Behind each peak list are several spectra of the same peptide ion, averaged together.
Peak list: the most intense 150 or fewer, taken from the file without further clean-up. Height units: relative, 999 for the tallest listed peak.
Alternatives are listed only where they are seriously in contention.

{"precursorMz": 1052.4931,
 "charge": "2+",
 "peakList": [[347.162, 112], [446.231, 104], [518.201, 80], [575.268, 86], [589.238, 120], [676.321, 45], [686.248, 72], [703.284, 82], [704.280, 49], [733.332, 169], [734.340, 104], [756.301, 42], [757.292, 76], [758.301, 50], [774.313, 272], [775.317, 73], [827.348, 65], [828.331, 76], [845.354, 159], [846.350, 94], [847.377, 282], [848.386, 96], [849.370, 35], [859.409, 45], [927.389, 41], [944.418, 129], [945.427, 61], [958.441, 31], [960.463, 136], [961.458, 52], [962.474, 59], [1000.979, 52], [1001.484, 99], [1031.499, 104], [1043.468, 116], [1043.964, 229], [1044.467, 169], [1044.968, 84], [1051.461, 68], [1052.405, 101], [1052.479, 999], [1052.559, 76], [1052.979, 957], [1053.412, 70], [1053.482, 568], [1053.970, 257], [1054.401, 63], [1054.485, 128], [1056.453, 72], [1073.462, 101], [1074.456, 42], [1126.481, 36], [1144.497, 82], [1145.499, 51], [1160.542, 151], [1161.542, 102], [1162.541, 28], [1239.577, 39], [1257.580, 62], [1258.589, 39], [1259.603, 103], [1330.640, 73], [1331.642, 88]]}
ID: STAEEANAAVEALNGTEVGDR
Conf.: near certain, 99%
Other possibilities: none
Modified residues: none; Calculated monoisotopic mass: 2102.9716 Da; Explained intensity: 90%
Annotation: y3 347.162, y4 446.231, b5 518.201, y5 575.268, b6 589.238, y6 676.321, b7-NH3 686.248, b7 703.284, b7+i 704.280, y7 733.332, y7+i 734.340, b8-H2O 756.301, b8-NH3 757.292, b8-NH3+i 758.301, b8 774.313, b8+i 775.317, b9-H2O 827.348, b9-NH3 828.331, b9 845.354, b9+i 846.350, y8 847.377, y8+i 848.386, b10-NH3 927.389, b10 944.418, b10+i 945.427, y19^2 958.441, y9 960.463, y9+i 961.458, y9+2i 962.474, y10 1031.499, precursor-H2O^2 1043.468, precursor-NH3^2 1043.964, precursor-NH3^2+i 1044.467, precursor-NH3^2+2i 1044.968, precursor^2 1052.479, precursor^2+i 1052.979, precursor^2+2i 1053.482, precursor^2+3i 1053.970, b11 1073.462, b11+i 1074.456, b12-H2O 1126.481, b12 1144.497, b12+i 1145.499, y11 1160.542, y11+i 1161.542, y11+2i 1162.541, b13-H2O 1239.577, b13 1257.580, b13+i 1258.589, y12 1259.603, y13 1330.640, y13+i 1331.642

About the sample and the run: organism=Zea mays. Fragmentation by CID.